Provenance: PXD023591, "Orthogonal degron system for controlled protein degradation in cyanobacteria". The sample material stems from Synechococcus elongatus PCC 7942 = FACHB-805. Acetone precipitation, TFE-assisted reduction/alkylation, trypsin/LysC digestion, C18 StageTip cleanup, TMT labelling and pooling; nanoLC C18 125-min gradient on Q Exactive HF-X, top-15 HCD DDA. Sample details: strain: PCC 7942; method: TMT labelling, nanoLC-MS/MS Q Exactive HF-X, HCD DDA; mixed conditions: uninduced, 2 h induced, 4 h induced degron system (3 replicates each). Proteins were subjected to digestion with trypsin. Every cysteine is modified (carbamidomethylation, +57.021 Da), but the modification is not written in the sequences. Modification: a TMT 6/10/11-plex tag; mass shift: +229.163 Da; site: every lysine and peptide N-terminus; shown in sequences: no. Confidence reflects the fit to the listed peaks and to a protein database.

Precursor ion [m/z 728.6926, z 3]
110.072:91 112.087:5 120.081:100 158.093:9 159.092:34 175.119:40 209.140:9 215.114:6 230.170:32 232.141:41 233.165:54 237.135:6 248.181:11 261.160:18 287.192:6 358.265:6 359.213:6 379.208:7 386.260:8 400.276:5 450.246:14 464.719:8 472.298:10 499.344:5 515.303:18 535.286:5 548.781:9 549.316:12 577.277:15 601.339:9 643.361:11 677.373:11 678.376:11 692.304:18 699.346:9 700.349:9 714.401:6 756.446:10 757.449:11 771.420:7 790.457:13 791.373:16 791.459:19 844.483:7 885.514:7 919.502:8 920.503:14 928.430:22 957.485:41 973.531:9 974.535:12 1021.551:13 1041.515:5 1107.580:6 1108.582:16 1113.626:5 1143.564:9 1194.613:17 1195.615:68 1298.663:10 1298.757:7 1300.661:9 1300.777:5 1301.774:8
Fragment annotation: y1 at 175.12, y2 at 232.14, y5 at 577.28, y6 at 692.30, y7 at 791.37, y8 at 928.43, y8(2+) at 464.72, y9 at 1041.52, b2 at 400.28, b3 at 515.30, b4 at 643.36, b5 at 714.40, b6 at 771.42, b8 at 957.49, b9 at 1143.56, y1-17 at 158.09, y2-17 at 215.11, Imm-H at 110.07, Imm-R-17 at 112.09, Imm-W at 159.09, tag ion at 230.17
What it could be: {"AVDQAGADWIHVDVMDGR": "99%"}
Formula: C91[13C]4H147N26[15N]O30S
Calculated monoisotopic mass: 2183.0632 Da
Cleavages seen: 13 of 17
Species: Synechococcus elongatus
Observed mass: 2183.056 Da